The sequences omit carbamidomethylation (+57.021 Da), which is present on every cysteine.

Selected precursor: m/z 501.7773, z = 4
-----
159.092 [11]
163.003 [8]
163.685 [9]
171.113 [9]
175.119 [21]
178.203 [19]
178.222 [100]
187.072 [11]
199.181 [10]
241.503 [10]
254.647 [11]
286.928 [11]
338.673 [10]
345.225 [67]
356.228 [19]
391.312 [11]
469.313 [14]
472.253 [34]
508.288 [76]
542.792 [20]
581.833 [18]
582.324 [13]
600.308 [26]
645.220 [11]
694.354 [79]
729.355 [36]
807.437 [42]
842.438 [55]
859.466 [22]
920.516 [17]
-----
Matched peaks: y(1) +R (175.119); y(3) +GL (345.225); y(4) +Y (508.288); y(4)++ (254.647); y(6) +GE (694.354); y(7) +I (807.437); y(8) +L (920.516); y(9)++ +K[GG] (581.833); b(4) (472.253); b(5) +Q (600.308); b(6) +E (729.355); b(7) +L (842.438); b(8)++ +K[GG] (542.792); y(6)-H2O++ (338.673); int. IG (171.113); int. GE (187.072); int. LK[GG] (356.228); int. LK[GG]L (469.313)
Proposed sequence: SRLDQELK[GG]LIGEYGLR (secure, 99%)
Mods: a diglycine remnant of ubiquitin on K8
Formula: C87H146N26O28
Precursor error: +0.1 ppm
Intensity explained: 71%
Cleavages seen: 10 of 15
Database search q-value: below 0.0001
Source protein: Small ribosomal subunit protein uS4 (RPS9, P46781)
Residues: 23-38
Measured neutral mass: 2003.080 Da
Residues the ladder does not order: S1-D4, G11-E12, G14-L15

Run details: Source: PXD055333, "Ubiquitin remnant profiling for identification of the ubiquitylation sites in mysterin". The sample was obtained from Homo sapiens. Sample conditions: strain: HEK293T; material: cells; genotype: mysterin RING finger and ATPase mutant (H4014N/K2426A/K2775A) overexpression; extract: K-ε-GG ubiquitin remnant peptide enrichment. Peptides were generated by digestion with trypsin. Fragment spectra were generated by HCD and measured on Orbitrap Fusion Lumos.